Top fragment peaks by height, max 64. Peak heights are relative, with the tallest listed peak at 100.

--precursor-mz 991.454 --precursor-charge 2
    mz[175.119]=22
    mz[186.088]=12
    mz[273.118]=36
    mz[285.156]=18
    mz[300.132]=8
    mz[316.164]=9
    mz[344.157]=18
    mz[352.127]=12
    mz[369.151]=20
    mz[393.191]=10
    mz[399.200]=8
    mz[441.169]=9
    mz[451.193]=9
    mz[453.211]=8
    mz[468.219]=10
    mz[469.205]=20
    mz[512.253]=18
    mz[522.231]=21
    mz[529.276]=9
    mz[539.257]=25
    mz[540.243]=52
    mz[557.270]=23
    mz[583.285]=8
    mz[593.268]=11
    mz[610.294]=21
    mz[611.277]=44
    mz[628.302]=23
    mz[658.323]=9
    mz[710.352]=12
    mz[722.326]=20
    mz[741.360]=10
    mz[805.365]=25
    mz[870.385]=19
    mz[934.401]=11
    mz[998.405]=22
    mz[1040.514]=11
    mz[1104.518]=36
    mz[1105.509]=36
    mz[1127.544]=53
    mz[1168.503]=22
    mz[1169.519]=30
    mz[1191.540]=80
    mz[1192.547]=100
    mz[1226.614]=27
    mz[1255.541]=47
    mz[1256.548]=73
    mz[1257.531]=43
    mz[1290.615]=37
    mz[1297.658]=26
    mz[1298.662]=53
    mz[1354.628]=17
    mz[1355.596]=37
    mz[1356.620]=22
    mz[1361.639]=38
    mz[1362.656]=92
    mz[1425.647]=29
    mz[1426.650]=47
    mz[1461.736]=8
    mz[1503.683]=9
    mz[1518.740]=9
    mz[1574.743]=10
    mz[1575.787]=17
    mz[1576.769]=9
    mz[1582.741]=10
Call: ASNAGGVAVSGLEM[+15.9949]SQNAM[+15.9949]R [high, 99%]
Chemical formula: C77H132N26O31S2
Intensity explained: 49%
Measured neutral mass: 1980.893 Da
Order taken from the database: A1-N3, G5-V7, G11-L12, E13-M14, S15-N17, A18-M19
Annotation: {"175.119": "y1+", "186.088": "int AGG", "273.118": "b3+", "285.156": "int AGGV", "300.132": "int NAGG", "316.164": "a4+", "344.157": "b4+", "393.191": "y3+", "441.169": "b6-NH3+", "529.276": "a7+", "539.257": "b7-H2O+", "540.243": "b7-NH3+", "557.270": "b7+", "610.294": "b8-H2O+", "611.277": "b8-NH3+", "628.302": "b8+", "658.323": "y6-CH4SO+", "710.352": "b9-NH3+", "722.326": "y6+", "805.365": "y7-CH4SO+", "934.401": "y8-CH4SO+", "998.405": "y8+", "1168.503": "y10+", "1191.540": "y11-CH4SO+", "1192.547": "y11-CH4SO+ 13C", "1255.541": "y11+", "1290.615": "y12-CH4SO+", "1425.647": "y13+", "1426.650": "y13+ 13C"}

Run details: The proteins underwent trypsin digestion. The mass spectrometer used was Q Exactive Plus, with HCD as the fragmentation method.